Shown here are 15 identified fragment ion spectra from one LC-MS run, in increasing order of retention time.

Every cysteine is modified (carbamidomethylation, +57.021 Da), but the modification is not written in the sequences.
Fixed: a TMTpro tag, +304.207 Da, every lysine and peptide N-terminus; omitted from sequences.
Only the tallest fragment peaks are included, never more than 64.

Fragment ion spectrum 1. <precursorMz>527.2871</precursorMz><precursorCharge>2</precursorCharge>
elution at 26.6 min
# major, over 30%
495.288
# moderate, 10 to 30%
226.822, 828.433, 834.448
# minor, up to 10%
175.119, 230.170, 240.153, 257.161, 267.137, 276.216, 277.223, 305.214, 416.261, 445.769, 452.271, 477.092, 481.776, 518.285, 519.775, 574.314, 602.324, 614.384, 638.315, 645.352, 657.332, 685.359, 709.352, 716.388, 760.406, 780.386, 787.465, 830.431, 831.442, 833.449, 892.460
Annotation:
175.119 → y1
257.161 → y2-NH3
305.214 → cleaved tag
416.261 → y4
495.288 → precursor-CH4SO++
518.285 → precursor-H2O++
574.314 → b3-CH4SO
602.324 → y6
638.315 → b3
645.352 → b4-CH4SO
709.352 → b4
716.388 → b5-CH4SO
780.386 → b5
Suggested sequence: M[Oxidation]GEAAVR
How sure: 90%
Backbone bonds with an ion: 5 of 6
Stretches of unproven order: G2-E3

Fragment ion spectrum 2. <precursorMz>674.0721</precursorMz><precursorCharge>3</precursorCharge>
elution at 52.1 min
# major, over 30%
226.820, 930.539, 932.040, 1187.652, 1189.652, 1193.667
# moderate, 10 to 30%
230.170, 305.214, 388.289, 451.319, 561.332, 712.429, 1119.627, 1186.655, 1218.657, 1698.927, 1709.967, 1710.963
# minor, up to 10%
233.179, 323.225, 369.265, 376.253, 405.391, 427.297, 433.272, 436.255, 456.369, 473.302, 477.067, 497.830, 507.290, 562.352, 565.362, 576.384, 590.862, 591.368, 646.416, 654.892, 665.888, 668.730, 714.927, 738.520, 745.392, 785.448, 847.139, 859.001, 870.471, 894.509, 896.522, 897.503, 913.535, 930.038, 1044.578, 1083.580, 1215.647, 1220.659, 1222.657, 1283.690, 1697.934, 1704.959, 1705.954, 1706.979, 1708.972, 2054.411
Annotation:
305.214 → cleaved tag
369.265 → b1++
451.319 → y1
497.830 → b4++
562.352 → b5++
565.362 → y2
590.862 → b6++
591.368 → b6++ M+1
654.892 → b7++
712.429 → y3
785.448 → b9++
897.503 → y5
1083.580 → y7
1283.690 → y9
Suggested sequence: KLSGEGQFNK
How sure: 90%
Backbone bonds with an ion: 8 of 9
Stretches of unproven order: L2-S3

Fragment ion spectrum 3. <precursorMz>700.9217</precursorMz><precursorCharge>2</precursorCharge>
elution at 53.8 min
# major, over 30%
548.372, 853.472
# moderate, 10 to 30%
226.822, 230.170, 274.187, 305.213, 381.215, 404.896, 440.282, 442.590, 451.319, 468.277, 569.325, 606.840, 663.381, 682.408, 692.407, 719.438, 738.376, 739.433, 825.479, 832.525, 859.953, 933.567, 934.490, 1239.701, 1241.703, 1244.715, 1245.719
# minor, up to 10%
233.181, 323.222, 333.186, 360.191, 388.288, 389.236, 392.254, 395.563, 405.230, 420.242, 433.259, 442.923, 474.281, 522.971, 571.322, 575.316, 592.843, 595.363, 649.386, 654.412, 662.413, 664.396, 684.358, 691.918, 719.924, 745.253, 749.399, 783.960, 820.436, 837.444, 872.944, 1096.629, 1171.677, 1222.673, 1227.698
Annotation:
305.213 → cleaved tag
440.282 → a1
451.319 → y1
468.277 → b1
548.372 → y2
569.325 → b2
654.412 → a3
662.413 → y3
664.396 → b3-H2O
682.408 → b3
691.918 → precursor-H2O++
692.407 → precursor-NH3++
719.438 → y4
739.433 → b4
825.479 → a5
832.525 → y5
853.472 → b5
933.567 → y6
Suggested sequence: YTLGNPK
How sure: 99%
Backbone bonds with an ion: 6 of 6
Stretches of unproven order: none

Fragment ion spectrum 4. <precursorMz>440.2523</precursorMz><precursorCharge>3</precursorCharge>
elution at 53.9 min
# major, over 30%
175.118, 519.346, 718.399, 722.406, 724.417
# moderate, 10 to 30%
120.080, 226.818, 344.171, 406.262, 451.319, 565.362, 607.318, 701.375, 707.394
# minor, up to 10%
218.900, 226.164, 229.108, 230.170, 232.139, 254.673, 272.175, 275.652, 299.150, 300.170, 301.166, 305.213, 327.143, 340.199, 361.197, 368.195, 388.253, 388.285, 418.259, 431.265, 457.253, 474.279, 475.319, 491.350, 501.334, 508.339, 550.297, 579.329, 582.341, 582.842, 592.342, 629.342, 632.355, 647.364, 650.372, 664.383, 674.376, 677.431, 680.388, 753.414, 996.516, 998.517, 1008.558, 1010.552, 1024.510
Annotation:
120.080 → imm(F)
226.164 → y1++
254.673 → y2++
305.213 → cleaved tag
451.319 → y1
508.339 → y2
550.297 → b3
565.362 → y3
607.318 → b4
Suggested sequence: MGGGFGGK
How sure: 95%
Backbone bonds with an ion: 5 of 7
Stretches of unproven order: M1-G3

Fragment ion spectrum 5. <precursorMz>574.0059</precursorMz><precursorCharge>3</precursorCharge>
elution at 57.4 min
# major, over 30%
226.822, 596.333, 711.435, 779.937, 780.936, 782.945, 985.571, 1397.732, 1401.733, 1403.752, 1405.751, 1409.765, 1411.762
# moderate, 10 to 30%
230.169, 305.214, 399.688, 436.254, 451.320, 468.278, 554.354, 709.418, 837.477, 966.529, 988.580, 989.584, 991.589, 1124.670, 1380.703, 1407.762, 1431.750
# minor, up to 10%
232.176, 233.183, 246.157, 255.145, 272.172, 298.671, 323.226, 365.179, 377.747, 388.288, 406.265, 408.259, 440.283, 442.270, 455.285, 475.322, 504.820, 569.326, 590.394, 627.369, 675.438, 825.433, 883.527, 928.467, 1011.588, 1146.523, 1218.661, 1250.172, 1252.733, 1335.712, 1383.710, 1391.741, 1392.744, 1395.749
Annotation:
305.214 → cleaved tag
377.747 → y3++
440.283 → a1
442.270 → y4++
468.278 → b1
590.394 → y2-NH3
596.333 → b2
709.418 → b3
837.477 → b4
883.527 → y4
966.529 → b5
1011.588 → y5
1124.670 → y6
1252.733 → y7
Suggested sequence: YQLQEFKR
How sure: 90%
Backbone bonds with an ion: 5 of 7
Stretches of unproven order: F6-R8

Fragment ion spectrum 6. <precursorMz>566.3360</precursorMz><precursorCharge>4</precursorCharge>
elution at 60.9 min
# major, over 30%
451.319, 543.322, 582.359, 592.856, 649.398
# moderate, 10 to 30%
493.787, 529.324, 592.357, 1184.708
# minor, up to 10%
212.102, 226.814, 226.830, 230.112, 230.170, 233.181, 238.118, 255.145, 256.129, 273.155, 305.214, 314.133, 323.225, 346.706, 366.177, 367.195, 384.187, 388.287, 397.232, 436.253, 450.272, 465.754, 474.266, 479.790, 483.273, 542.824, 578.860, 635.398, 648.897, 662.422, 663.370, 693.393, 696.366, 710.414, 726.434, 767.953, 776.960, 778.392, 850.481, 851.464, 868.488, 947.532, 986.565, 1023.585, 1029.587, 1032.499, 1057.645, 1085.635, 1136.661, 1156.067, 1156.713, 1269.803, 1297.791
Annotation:
212.102 → internal TQ-H2O
230.112 → internal TQ
238.118 → internal PGT-H2O
256.129 → internal PGT
305.214 → cleaved tag
384.187 → internal PGTQ
397.232 → y4-H2O++
450.272 → b6++
451.319 → y1
474.266 → y6-H2O++
483.273 → y6++
493.787 → b7++
543.322 → b8++
582.359 → y2
592.856 → b9++
649.398 → b10++
693.393 → y3-NH3
710.414 → y3
726.434 → b12++
767.953 → b13-H2O++
776.960 → b13++
850.481 → y5-H2O
851.464 → y5-NH3
868.488 → y5
947.532 → y6-H2O
986.565 → b7
1057.645 → a8
1085.635 → b8
1156.713 → a9
1184.708 → b9
1297.791 → b10
Suggested sequence: GRVPANSVVIPGTQMK
How sure: 99%
Backbone bonds with an ion: 10 of 15
Stretches of unproven order: G1-N6

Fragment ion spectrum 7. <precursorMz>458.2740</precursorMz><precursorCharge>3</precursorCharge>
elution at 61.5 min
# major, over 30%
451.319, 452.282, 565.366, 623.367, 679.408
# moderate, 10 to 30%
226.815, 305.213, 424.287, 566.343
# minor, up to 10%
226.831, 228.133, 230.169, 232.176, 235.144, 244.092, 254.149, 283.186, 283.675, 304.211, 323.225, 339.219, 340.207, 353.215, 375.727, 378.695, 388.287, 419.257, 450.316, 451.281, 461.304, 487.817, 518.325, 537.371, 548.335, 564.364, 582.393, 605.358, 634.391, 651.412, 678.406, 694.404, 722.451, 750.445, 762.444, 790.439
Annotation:
228.133 → internal LN
244.092 → internal AGD
283.675 → y2++
305.213 → cleaved tag
424.287 → a1
451.319 → y1
452.282 → b1
537.371 → a2
548.335 → y2-H2O
565.366 → b2
566.343 → y2
605.358 → y3-H2O
623.367 → y3
651.412 → a3
679.408 → b3
694.404 → y4
722.451 → a4
750.445 → b4
790.439 → b5-NH3
Suggested sequence: FLNAGDK
How sure: 99%
Backbone bonds with an ion: 6 of 6
Stretches of unproven order: none

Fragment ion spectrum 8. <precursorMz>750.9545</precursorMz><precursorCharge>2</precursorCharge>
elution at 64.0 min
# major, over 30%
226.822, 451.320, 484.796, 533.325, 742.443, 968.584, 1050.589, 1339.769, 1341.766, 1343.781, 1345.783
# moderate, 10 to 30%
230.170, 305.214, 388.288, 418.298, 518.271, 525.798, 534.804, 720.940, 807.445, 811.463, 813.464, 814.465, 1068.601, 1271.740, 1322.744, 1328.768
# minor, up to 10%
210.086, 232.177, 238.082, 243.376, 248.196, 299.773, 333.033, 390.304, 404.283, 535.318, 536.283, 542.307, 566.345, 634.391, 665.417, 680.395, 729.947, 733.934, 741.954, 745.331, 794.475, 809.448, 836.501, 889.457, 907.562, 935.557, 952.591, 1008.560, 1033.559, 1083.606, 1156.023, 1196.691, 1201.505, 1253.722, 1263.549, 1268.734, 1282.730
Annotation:
305.214 → cleaved tag
390.304 → a1
418.298 → b1
451.320 → y1
484.796 → y5++
518.271 → internal DFRV
525.798 → b6++
533.325 → b2
542.307 → y6++
566.345 → y2
665.417 → y3
680.395 → b3
741.954 → precursor-H2O++
742.443 → precursor-NH3++
836.501 → b4
907.562 → a5
935.557 → b5
968.584 → y5
1033.559 → b6-NH3
1050.589 → b6
1083.606 → y6
Suggested sequence: LDFRVDK
How sure: 99%
Backbone bonds with an ion: 6 of 6
Stretches of unproven order: none

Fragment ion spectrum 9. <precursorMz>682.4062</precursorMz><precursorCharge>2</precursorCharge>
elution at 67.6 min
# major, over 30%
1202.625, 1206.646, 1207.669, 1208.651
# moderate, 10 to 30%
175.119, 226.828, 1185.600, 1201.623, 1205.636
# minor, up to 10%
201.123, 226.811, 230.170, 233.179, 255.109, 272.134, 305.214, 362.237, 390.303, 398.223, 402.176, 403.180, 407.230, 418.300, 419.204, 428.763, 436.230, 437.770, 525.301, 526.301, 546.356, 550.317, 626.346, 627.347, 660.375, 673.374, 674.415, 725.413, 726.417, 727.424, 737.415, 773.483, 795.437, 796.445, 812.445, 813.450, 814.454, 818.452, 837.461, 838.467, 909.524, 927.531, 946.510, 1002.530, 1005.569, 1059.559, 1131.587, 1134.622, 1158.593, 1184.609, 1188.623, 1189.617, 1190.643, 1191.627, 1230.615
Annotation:
175.119 → y1
305.214 → cleaved tag
390.303 → a1
418.300 → b1
546.356 → b2
673.374 → y6-NH3
674.415 → b3
773.483 → b4
818.452 → y7
946.510 → y8
1005.569 → b6
Suggested sequence: LQQVTMLAR
How sure: 90%
Backbone bonds with an ion: 6 of 8
Stretches of unproven order: T5-M6, L7-A8
Probably co-isolated: GYTVSIFNR, charge 2, m/z 680.88; its peaks: y3 436.230, b2 525.301, b3 626.346, b4 725.413, b5 812.445

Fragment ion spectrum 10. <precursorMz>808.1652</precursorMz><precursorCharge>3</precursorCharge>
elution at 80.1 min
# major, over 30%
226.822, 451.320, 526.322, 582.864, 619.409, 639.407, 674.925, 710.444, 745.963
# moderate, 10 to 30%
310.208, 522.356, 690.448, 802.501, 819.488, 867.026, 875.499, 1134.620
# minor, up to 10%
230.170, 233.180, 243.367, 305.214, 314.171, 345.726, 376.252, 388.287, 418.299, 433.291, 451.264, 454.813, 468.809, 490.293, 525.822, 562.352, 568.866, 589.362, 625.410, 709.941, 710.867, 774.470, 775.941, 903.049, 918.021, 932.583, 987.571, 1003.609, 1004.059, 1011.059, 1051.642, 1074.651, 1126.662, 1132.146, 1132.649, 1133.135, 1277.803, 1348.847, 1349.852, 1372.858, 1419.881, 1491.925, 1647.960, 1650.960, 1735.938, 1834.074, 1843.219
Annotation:
305.214 → cleaved tag
310.208 → y3++
314.171 → internal ALE
345.726 → y4++
433.291 → b2++
451.320 → y1
468.809 → b3++
522.356 → y2
526.322 → b4++
582.864 → b5++
619.409 → y3
639.407 → b6++
674.925 → b7++
690.448 → y4
710.444 → b8++
745.963 → b9++
802.501 → b10++
819.488 → y5
867.026 → b11++
1003.609 → y7
1051.642 → b4
1074.651 → y8
1277.803 → b6
1348.847 → b7
1349.852 → b7 M+1
1419.881 → b8
Suggested sequence: KQADLLAAALEAPAK
How sure: 99%
Backbone bonds with an ion: 13 of 14
Stretches of unproven order: K1-Q2

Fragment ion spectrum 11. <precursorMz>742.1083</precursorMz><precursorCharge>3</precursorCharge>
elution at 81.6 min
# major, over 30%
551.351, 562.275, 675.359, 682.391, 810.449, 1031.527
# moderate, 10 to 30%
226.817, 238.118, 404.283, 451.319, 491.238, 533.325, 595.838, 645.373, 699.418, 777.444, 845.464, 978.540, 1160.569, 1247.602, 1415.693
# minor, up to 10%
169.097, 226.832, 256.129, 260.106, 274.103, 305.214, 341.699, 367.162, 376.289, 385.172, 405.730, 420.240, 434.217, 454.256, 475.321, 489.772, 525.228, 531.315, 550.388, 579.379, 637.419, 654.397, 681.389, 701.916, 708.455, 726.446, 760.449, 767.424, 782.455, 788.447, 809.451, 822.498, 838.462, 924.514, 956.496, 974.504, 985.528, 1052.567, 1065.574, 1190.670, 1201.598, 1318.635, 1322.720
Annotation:
305.214 → cleaved tag
451.319 → y1
531.315 → b7++
550.388 → y2
595.838 → b8++
637.419 → y3
645.373 → b9++
701.916 → b10++
708.455 → y4
822.498 → y5
1190.670 → b8
Suggested sequence: RGVTTIEEVLNASVK
How sure: 90%
Backbone bonds with an ion: 8 of 14
Stretches of unproven order: R1-E7
Probably co-isolated: DIPFFQQNGM[Oxidation]FQK, charge 3, m/z 742.06; its peaks: b2 533.325, y2 579.379, y3 726.446, b4 777.444, b5 924.514, b6 1052.567

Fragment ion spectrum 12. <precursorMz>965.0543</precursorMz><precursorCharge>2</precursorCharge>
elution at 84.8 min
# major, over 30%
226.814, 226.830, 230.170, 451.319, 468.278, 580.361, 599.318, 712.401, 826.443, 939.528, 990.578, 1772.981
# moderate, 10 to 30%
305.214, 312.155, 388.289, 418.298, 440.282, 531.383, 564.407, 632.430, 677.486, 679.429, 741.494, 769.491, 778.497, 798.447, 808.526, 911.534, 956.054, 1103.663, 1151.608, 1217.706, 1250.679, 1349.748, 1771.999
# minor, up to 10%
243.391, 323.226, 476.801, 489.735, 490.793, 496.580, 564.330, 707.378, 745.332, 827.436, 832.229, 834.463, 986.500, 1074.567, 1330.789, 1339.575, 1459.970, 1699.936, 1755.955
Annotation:
305.214 → cleaved tag
312.155 → internal PDV
440.282 → a1
451.319 → y1
468.278 → b1
580.361 → y2
599.318 → b2
679.429 → y3
712.401 → b3
778.497 → y4
798.447 → a4
826.443 → b4
911.534 → a5
939.528 → b5
956.054 → precursor-H2O++
990.578 → y6
1103.663 → y7
1151.608 → b7
1217.706 → y8
1250.679 → b8
1330.789 → y9
1349.748 → b9
Suggested sequence: YMLNLPDVVEK
How sure: 99%
Backbone bonds with an ion: 9 of 10
Stretches of unproven order: P6-D7
Probably co-isolated: IITHPNFNGNTLDNDIMLIK, charge 3, m/z 964.54; its peaks: b2 531.383, y2 564.407, b3 632.430, y3 677.486, b4 769.491, y4 808.526

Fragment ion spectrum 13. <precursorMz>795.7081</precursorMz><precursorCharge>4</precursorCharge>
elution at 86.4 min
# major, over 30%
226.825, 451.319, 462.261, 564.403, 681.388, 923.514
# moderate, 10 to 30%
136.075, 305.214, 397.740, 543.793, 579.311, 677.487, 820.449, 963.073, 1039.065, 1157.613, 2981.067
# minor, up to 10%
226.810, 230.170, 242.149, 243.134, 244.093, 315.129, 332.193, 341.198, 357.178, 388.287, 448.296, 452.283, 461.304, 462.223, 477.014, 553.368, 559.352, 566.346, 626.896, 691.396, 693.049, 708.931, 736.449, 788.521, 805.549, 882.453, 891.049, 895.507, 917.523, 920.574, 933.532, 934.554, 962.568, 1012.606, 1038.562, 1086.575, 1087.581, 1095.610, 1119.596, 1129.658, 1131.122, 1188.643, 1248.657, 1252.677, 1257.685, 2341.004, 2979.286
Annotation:
136.075 → imm(Y)
242.149 → internal QI
243.134 → internal IE
244.093 → internal NE
305.214 → cleaved tag
315.129 → internal ADQ
357.178 → internal NEI
451.319 → y1
452.283 → b1
564.403 → y2
677.487 → y3
681.388 → b3
788.521 → y4-NH3
805.549 → y4
920.574 → y5
923.514 → b5
962.568 → y12++
963.073 → y12++ M+1
1038.562 → b13++
1086.575 → b6
1087.581 → b6 M+1
1157.613 → b7
Suggested sequence: FTQIEYAVGSKNEIADQILK
How sure: 99%
Backbone bonds with an ion: 12 of 19
Stretches of unproven order: T2-Q3, I4-E5, G9-E13, I14-A15

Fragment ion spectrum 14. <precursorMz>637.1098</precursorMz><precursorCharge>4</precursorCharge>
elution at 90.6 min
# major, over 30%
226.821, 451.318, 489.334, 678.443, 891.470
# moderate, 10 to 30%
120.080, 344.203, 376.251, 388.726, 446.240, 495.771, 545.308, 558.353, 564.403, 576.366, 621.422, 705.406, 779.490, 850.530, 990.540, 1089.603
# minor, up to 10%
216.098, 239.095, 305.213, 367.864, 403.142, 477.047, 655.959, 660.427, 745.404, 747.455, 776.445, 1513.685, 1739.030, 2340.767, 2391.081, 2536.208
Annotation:
120.080 → imm(F)
216.098 → internal NT
305.213 → cleaved tag
376.251 → b1
403.142 → internal SEAD
451.318 → y1
489.334 → b2
558.353 → b3-H2O
564.403 → y2
576.366 → b3
621.422 → y3
678.443 → y4
705.406 → b4
776.445 → b5
779.490 → y5
850.530 → y6
891.470 → b6
990.540 → b7
1089.603 → b8
Suggested sequence: AISEADVVMLNTFATGGLK
How sure: 99%
Backbone bonds with an ion: 14 of 18
Stretches of unproven order: M9-F13

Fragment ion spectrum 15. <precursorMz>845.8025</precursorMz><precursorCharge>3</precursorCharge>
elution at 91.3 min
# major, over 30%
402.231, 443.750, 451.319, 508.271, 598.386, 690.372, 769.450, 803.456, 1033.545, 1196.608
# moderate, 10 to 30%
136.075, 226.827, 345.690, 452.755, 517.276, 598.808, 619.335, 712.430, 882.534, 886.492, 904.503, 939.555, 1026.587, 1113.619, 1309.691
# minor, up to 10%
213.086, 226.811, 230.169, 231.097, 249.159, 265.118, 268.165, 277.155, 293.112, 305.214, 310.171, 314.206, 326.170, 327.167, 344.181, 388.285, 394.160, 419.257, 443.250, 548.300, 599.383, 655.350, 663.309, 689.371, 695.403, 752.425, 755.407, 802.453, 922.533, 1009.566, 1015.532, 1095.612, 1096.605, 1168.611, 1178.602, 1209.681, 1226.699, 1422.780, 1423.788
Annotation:
136.075 → imm(Y)
213.086 → internal TE-H2O
231.097 → internal TE
249.159 → internal YL-CO
265.118 → internal EY-CO
277.155 → internal YL
293.112 → internal EY
305.214 → cleaved tag
314.206 → internal LLS
326.170 → internal LTE-H2O
344.181 → internal LTE
394.160 → internal TEY
419.257 → b1
451.319 → y1
548.300 → b2
598.386 → y2
619.335 → b3
690.372 → b4
695.403 → y3-NH3
712.430 → y3
752.425 → y4-NH3
769.450 → y4
803.456 → b5
882.534 → y5
886.492 → b6-H2O
904.503 → b6
922.533 → y6-NH3
939.555 → y6
1009.566 → y7-NH3
1015.532 → b7-H2O
1026.587 → y7
1033.545 → b7
1095.612 → y8-H2O
1113.619 → y8
1168.611 → a8
1178.602 → b8-H2O
1196.608 → b8
1209.681 → y9-NH3
1226.699 → y9
1309.691 → b9
1422.780 → b10
1423.788 → b10 M+1
Suggested sequence: NEAALTEYLLSSGLGNFK
How sure: 99%
Backbone bonds with an ion: 17 of 17
Stretches of unproven order: none

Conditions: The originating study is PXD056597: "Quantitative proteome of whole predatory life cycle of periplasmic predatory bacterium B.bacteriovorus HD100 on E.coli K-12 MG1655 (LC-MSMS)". The sample derives from Bdellovibrio bacteriovorus HD100. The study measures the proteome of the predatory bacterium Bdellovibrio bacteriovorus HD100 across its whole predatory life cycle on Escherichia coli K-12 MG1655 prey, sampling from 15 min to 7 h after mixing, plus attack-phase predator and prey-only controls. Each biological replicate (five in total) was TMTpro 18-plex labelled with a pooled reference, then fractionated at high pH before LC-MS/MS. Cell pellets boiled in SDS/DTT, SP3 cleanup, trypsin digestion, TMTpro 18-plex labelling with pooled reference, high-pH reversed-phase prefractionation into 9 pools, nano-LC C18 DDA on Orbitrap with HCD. Digestion enzyme: trypsin. The mass spectrometer used for acquisition was Orbitrap Fusion Lumos.